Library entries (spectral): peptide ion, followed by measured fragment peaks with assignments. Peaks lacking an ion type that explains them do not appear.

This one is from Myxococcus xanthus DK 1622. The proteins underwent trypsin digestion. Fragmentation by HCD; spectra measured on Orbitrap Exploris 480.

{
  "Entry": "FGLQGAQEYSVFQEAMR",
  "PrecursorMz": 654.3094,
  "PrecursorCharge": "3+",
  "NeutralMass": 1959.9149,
  "productMz": [377.197,391.188,446.240,506.238,617.277,634.298,702.368,781.366,831.396,880.428,967.459,1063.481,1130.545,1162.576],
  "RelativeIntensity": [25,16,23,41,13,53,19,100,34,37,54,21,13,13],
  "label": ["y3","y6²⁺","b4","y4","y5-NH3","y5","b7","y6","b8","y7","y8","b10-H2O","y9","b11-H2O"]
}
Estimated probability: 0.99